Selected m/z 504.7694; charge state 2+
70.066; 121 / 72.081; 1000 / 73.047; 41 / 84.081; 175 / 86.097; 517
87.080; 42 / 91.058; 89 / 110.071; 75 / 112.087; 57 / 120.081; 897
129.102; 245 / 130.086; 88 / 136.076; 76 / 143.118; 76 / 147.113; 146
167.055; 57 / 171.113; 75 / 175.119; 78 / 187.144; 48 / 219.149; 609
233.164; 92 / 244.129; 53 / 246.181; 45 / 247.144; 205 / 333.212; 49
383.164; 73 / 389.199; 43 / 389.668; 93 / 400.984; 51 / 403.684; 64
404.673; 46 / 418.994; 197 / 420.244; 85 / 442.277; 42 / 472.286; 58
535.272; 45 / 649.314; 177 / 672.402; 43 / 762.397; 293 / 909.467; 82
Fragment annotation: Imm-V at 72.081, Imm-F at 120.081, a2 at 219.149, Imm-L/I at 86.097, y7 at 762.397, y1-H2O at 129.102, b2 at 247.144, y6 at 649.314, Imm-K-NH3 at 84.081, y1 at 147.113, y1-NH3 at 130.086, y4 at 420.244, y8 at 909.467, y3 at 333.212, y2 at 246.181, y5 at 535.272
Peptide call: VFLNDSSVK (confidence 0.90)
Theoretical neutral mass: 1007.5288 Da
Precursor error: -4.5 ppm
Share of listed intensity explained: 73%
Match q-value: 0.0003
Observed mass: 1007.524 Da

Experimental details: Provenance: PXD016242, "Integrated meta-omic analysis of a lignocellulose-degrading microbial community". Conditions of this sample: organism: SEM1b microbial consortium (Ruminiclostridium thermocellum, Coprothermobacter proteolyticus, Methanothermobacter thermautotrophicus and others); material: cells from culture; medium: spruce cellulose medium; time: 13 h. The peptides come from proteins digested with trypsin. Acquisition details: instrument Q Exactive, fragmentation HCD.